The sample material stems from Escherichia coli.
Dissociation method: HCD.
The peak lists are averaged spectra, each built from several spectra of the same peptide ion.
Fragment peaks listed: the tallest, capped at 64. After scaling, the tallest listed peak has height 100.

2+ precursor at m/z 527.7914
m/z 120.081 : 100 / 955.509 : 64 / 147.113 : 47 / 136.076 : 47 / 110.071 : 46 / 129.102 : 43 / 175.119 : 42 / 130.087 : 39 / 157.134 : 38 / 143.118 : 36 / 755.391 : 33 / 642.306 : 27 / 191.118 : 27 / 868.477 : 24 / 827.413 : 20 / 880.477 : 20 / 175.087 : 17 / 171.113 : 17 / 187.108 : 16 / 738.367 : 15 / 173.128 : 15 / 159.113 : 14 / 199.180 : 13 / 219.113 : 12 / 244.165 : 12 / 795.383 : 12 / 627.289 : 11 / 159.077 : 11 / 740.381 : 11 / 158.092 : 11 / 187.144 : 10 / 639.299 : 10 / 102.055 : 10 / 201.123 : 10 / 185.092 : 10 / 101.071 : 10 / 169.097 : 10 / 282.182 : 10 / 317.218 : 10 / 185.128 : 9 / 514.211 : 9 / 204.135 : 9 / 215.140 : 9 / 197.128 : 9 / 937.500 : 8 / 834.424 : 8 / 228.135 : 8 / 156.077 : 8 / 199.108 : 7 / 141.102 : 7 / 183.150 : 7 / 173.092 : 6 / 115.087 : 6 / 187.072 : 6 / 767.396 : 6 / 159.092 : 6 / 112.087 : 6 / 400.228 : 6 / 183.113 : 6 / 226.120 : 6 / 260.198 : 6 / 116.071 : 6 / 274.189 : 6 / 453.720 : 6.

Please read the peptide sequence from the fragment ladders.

Precursor m/z 527.7914 at 2+ works out to 1053.568 Da neutral mass.

y ladder (C-terminus first), start = water + proton (19.018):
y1 147.113: +128.095 = K
y2 260.198: +113.085 = L/I
y3 317.218: +57.020 = G
y 642.306: +325.088 = an unread stretch
y 755.391: +113.085 = L/I
y 868.477: +113.086 = L/I
y 955.509: +87.032 = S
Taking the last y ion from MH+ leaves 99.07 = V

b series, N-terminal residue first, counted from a proton (1.007):
b2 187.108: +186.101 = possibly S + V (order not shown)
b 738.367: +551.259 = an unread stretch
b 795.383: +57.016 = G
Last b ion to whole peptide (MH+, less water): 241.18 = possibly K + L/I (order not shown)

Result: VSLL<325.088>GLK, incomplete where a mass is shown. Leu and Ile weigh the same, so both are written L.

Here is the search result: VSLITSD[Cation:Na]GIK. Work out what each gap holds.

Gap 325.088 -> TSD[Cation:Na] (325.089)
Peptide mass: 1053.568 Da (calculated).

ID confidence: 0.99
Peak labels: 129.102 (y1-H2O) | 130.087 (y1-NH3) | 147.113 (y1) | 159.113 (a2) | 169.097 (b2-H2O) | 187.108 (b2) | 260.198 (y2) | 282.182 (b3-H2O) | 317.218 (y3) | 642.306 (y6) | 738.367 (b7) | 755.391 (y7) | 767.396 (a8) | 795.383 (b8) | 868.477 (y8) | 937.500 (y9-H2O) | 955.509 (y9)